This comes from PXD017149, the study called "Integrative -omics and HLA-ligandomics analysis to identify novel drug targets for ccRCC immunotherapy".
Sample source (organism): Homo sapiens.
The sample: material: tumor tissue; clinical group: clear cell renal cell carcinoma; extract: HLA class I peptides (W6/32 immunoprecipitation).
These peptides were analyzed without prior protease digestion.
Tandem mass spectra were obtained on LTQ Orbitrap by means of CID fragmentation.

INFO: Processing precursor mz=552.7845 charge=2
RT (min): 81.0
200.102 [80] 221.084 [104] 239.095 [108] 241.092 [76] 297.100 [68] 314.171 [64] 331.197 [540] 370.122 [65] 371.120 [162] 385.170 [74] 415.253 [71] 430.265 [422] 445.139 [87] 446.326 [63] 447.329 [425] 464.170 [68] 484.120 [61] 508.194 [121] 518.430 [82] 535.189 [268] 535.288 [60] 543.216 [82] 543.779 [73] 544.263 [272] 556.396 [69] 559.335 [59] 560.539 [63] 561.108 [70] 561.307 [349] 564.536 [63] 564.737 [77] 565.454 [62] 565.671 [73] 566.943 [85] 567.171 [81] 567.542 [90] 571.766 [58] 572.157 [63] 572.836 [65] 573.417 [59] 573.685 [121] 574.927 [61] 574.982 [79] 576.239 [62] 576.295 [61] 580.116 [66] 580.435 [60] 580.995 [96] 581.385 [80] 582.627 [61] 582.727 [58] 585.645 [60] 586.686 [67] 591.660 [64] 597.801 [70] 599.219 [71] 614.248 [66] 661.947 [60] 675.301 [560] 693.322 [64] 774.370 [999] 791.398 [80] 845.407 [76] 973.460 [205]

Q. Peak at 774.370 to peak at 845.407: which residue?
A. A difference of 71.037 is observed; it matches alanine (A), residue mass 71.037.

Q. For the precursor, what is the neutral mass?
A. By the relation M = (m/z − 1.00728) × 2, M is 1103.554 Da.

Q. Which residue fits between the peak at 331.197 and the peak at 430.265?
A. A difference of 99.068 is observed; it matches valine (V), residue mass 99.068.

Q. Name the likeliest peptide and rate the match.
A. AEITEMVAQL (confidence 99%)

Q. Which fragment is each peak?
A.
* 200.102 = internal AQ
* 314.171 = b3
* 331.197 = y3
* 430.265 = y4
* 543.779 = p-H2O(2+)
* 544.263 = b5
* 561.307 = y5
* 675.301 = b6
* 774.370 = b7
* 791.398 = y7
* 845.407 = b8
* 973.460 = b9